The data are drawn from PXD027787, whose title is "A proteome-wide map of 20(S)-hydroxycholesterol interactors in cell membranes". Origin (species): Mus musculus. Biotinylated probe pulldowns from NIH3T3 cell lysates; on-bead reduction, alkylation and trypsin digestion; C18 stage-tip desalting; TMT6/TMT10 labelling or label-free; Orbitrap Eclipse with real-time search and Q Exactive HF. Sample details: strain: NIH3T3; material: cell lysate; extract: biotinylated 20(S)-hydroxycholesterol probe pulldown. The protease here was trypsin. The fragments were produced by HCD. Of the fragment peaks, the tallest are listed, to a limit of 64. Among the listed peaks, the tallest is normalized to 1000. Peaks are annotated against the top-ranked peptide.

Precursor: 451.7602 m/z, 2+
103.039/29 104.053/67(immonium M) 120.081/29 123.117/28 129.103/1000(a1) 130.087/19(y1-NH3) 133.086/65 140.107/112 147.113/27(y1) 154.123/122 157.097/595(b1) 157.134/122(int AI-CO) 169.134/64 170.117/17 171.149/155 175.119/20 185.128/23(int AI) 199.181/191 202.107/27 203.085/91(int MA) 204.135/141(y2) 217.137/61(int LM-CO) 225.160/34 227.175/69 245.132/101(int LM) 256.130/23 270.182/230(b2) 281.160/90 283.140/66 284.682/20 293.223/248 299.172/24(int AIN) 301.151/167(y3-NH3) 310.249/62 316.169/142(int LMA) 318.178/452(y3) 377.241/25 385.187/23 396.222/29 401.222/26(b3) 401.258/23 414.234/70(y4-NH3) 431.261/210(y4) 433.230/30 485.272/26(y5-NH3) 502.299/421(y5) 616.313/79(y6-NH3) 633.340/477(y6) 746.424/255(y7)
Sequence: [Carbamyl]-ILMAINGK - 90%
Modified residues: carbamylation on the N-terminus
Chemical formula: C39H71N11O11S
Precursor mass error: +0.4 ppm
Intensity explained: 75%
Backbone bonds with an ion: 7 of 7
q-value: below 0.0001
Species: Mus musculus